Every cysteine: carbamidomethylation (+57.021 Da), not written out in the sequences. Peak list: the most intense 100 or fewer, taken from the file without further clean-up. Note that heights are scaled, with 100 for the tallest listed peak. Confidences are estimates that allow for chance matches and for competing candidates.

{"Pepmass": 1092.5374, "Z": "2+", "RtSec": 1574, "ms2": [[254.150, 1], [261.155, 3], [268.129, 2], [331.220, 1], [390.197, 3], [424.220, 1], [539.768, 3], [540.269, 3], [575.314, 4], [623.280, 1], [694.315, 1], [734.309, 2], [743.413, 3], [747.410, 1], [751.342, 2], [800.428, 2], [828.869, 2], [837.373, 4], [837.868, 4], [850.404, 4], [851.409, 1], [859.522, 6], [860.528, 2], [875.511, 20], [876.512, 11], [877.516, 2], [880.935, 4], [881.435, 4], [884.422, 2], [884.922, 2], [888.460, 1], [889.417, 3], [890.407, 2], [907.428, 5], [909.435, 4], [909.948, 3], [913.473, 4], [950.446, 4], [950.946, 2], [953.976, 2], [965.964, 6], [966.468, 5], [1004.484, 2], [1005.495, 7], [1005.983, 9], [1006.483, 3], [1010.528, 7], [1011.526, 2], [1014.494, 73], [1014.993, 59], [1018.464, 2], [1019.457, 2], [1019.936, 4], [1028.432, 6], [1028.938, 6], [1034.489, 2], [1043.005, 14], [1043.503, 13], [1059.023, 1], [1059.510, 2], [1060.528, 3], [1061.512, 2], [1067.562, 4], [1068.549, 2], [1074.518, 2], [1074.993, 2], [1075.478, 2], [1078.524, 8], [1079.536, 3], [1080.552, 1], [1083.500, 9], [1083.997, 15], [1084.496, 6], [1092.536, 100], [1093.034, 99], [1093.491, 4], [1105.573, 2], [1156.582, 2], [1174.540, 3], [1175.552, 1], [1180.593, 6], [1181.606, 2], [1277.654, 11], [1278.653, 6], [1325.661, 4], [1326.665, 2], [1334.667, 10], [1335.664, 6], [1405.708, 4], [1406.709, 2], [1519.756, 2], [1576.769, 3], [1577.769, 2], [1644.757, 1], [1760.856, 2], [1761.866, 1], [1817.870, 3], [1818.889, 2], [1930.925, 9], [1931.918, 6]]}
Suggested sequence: VGPP[Oxidation]GPSGNAGPP[Oxidation]GPP[Oxidation]GPAGKEGGK
Confidence in the match: 0.90
Elemental formula: C93H146N28O33; Monoisotopic mass: 2183.0607 Da; Cleavages seen: 19 of 24; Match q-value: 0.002; Order taken from the database: P6-S7, P18-A19, G20-K21, G23-K25
Fragment ions:
b3: 254.150
y3: 261.155
internal GPP[Oxidation]: 268.129
y4: 390.197
b5: 424.220
y6: 575.314
y8: 743.413
y9: 800.428
b10: 850.404
b10 iso1: 851.409
y20^2: 880.935
y20^2 iso1: 881.435
b11-18: 889.417
b11-17: 890.407
b11: 907.428
y21^2: 909.435
y10: 913.473
y22^2: 965.964
y22^2 iso1: 966.468
b12: 1004.484
y23-18^2: 1005.495
y23-17^2: 1005.983
y23-17^2 iso1: 1006.483
y11: 1010.528
y11 iso1: 1011.526
y23^2: 1014.494
y23^2 iso1: 1014.993
y24-17^2: 1034.489
y24^2: 1043.005
y24^2 iso1: 1043.503
y12: 1067.562
parent^2: 1092.536
parent^2 iso1: 1093.034
b14: 1174.540
b14 iso1: 1175.552
y13: 1180.593
y13 iso1: 1181.606
y14: 1277.654
y14 iso1: 1278.653
y15: 1334.667
y15 iso1: 1335.664
y16: 1405.708
y16 iso1: 1406.709
y17: 1519.756
y18: 1576.769
y18 iso1: 1577.769
y20: 1760.856
y20 iso1: 1761.866
y21: 1817.870
y21 iso1: 1818.889
y22: 1930.925
y22 iso1: 1931.918

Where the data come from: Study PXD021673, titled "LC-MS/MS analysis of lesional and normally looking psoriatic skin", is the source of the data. Species sampled: Homo sapiens. The sample: material: healthy skin; clinical group: healthy volunteer. The protease used was trypsin. The instrument in this experiment was Q Exactive; ions were fragmented by HCD.